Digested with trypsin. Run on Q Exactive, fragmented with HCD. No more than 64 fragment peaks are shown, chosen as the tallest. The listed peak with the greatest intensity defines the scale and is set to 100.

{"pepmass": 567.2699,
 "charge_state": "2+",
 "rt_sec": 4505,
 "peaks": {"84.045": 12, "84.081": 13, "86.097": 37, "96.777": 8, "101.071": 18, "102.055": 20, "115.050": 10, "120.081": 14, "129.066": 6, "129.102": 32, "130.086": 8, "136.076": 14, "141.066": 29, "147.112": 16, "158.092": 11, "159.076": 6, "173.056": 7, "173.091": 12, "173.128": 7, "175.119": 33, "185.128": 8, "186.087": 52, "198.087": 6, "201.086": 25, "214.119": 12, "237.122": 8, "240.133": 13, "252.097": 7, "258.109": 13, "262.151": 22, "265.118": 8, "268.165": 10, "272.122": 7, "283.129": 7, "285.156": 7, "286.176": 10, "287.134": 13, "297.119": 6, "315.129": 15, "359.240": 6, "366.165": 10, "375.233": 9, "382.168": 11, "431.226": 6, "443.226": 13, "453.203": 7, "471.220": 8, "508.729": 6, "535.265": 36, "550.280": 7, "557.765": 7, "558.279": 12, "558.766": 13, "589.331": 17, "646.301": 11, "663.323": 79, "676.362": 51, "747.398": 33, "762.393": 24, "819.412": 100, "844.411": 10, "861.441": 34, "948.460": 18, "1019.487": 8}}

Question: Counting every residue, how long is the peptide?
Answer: The peptide is 11 residues long.

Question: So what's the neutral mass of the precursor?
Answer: Mass (neutral) 1132.525 Da, computed as (m/z − 1.00728) × 2.

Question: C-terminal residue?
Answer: R, arginine.

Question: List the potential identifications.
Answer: GGAEGVQC[+57.0215]LSR
Estimated confidence: 0.99

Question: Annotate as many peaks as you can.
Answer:
m/z 84.045: imm(E-H2O)
m/z 86.097: imm(L/I)
m/z 101.071: imm(Q)
m/z 102.055: imm(E)
m/z 115.050: b2+
m/z 129.066: internal GA
m/z 158.092: a3+
m/z 173.091: internal AE-CO
m/z 175.119: y1+
m/z 186.087: b3+
m/z 201.086: internal AE
m/z 258.109: internal GAE
m/z 262.151: y2+
m/z 285.156: internal GVQ
m/z 287.134: a4+
m/z 297.119: b4-H2O+
m/z 315.129: b4+
m/z 375.233: y3+
m/z 443.226: a6+
m/z 453.203: b6-H2O+
m/z 471.220: b6+
m/z 535.265: y4+
m/z 646.301: y5-NH3+
m/z 663.323: y5+
m/z 762.393: y6+
m/z 819.412: y7+
m/z 948.460: y8+
m/z 1019.487: y9+